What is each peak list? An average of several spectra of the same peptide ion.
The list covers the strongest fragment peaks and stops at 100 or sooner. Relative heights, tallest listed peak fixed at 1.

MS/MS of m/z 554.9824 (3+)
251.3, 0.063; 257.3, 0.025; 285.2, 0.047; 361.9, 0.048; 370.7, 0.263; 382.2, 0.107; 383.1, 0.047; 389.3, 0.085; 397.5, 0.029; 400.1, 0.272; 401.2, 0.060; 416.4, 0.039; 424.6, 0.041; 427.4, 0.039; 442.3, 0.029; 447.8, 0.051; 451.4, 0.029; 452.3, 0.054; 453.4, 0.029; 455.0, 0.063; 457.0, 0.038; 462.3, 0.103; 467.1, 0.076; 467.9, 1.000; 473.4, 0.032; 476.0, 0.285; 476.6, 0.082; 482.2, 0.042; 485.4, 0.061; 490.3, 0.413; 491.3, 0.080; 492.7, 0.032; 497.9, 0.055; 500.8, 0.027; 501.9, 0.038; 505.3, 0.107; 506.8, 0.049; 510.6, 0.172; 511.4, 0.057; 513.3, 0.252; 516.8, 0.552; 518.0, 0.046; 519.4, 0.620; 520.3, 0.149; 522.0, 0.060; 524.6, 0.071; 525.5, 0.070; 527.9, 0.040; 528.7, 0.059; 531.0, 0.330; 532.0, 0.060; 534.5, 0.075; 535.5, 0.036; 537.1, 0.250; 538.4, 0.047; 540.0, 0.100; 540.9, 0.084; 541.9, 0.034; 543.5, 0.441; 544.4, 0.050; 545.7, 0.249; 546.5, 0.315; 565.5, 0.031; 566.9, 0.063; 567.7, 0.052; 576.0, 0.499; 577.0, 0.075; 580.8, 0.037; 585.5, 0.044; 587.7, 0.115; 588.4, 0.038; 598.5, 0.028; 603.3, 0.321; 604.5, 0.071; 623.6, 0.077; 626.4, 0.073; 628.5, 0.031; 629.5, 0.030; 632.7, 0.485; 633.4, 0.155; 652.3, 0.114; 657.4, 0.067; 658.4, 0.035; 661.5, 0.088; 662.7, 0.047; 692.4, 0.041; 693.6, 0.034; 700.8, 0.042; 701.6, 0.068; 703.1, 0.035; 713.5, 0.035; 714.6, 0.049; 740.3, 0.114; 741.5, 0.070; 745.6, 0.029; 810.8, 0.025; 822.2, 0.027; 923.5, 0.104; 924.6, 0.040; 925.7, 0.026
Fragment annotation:
467.9,y12^3
519.4,y9^2
516.8,y13^3
576.0,y10^2
632.7,y11^2
490.3,y4
531.0,b9^2
603.3,y5
476.0,y8^2
400.1,b3
370.7,y6^2
513.3,b4
587.7,b10^2
740.3,y6
382.2,b3-H2O
923.5,b8
462.3,b8^2
389.3,y3
491.3,y4 iso1
626.4,b5
401.2,b3 iso1
924.6,b8 iso1
Best hit: DFHLISPLHLTTLR
Estimated confidence: 99%
Elemental formula: C77H123N21O20 | Monoisotopic mass: 1661.9253 Da | Explained intensity: 54% | Backbone bonds with an ion: 10 of 13 | Order not shown by the fragments: P7-L8, T12-R14

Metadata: The sample comes from Schizosaccharomyces pombe. Peptides were fragmented with CID. The fragment scans are low resolution (about ±0.5 m/z).